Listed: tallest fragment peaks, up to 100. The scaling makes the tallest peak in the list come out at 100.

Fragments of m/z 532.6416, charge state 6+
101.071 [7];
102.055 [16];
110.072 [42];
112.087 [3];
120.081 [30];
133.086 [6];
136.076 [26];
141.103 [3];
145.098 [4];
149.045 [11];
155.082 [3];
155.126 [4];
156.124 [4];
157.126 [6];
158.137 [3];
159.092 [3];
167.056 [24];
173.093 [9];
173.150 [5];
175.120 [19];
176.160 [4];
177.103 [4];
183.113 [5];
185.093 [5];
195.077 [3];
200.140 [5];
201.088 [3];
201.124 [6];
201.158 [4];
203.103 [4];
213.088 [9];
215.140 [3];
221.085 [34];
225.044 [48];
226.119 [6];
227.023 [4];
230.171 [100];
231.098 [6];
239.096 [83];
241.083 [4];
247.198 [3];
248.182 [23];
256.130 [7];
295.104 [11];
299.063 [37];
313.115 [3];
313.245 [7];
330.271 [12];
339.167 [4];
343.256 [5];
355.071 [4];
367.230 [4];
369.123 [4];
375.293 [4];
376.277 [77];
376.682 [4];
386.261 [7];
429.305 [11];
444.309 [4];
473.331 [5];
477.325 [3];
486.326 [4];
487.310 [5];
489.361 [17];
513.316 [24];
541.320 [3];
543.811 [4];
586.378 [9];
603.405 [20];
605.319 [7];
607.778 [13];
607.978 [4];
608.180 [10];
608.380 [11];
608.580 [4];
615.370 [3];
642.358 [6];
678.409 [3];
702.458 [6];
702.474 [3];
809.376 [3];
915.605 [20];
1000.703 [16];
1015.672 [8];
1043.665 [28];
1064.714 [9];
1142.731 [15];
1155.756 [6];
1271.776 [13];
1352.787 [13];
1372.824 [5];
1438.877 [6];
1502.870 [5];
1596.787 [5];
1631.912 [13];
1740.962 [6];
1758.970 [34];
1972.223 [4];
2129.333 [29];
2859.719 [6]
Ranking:
#1 (tmt)-KAEK(tmt)QVETEEAGVVTTATASVNLK(tmt) - 0.60
#2 K(tmt)AEK(tmt)QVETEEAGVVTTATASVNLK(tmt) - 0.30
What each peak is for the first candidate: 101.071 = Q immonium; 102.055 = E immonium; 230.171 = tag ion; 330.271 = a1; 376.277 = y1; 429.305 = b2; 489.361 = y2; 541.320 = b3-NH3; 586.378 = y3-NH3; 603.405 = y3; 615.370 = int. EK(tmt)Q; 678.409 = b8-NH3^2+; 702.474 = y4; 915.605 = b4; 1015.672 = a5; 1043.665 = b5; 1142.731 = b6; 1271.776 = b7; 1372.824 = b8; 1740.962 = b12-H2O; 1758.970 = b12

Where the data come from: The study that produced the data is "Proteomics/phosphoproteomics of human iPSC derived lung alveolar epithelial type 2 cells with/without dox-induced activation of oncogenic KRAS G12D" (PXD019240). Biological source: Homo sapiens. Conditions of this sample: strain: iPSC line with NKX2-1 GFP and SFTPC tdTomato reporters; material: iPSC-derived alveolar epithelial type 2 cells; genotype: doxycycline-inducible KRAS G12D in AAVS1; extract: whole proteome; tmt mix: doxycycline vs vehicle. The peptides result from digestion with trypsin. What were the spectra measured on? Q Exactive HF-X. Fragments with a clear isotope pattern were recalculated as singly charged ions.